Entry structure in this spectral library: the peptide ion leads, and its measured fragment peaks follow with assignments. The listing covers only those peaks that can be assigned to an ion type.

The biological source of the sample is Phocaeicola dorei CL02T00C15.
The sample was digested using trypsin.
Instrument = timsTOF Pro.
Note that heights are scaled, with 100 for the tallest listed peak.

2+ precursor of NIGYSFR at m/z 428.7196
200.141 3% [a2]
305.161 4% [y2-17]
322.186 2% [y2]
392.194 2% [y3-17]
409.221 8% [y3]
420.209 3% [prec-17^2+]
572.280 8% [y4]
612.279 4% [y5-17]
629.304 100% [y5]
742.384 4% [y6]
Probability: 99%

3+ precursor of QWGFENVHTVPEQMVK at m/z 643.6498
298.122 9% [b2-17]
334.141 11% [int GFE]
372.173 19% [b3]
499.728 10% [b8^2+]
550.242 11% [b9^2+]
637.650 100% [prec-18^3+]
696.848 16% [y12-18^2+]
705.854 36% [y12^2+]
714.358 9% [y6-17]
731.373 36% [y6]
767.851 14% [b13-18^2+]
779.393 12% [y13^2+]
798.896 12% [y14-18^2+]
807.905 96% [y14^2+]
882.911 11% [b15-18^2+]
900.937 26% [y15^2+]
1068.536 10% [y9]
Probability: 99%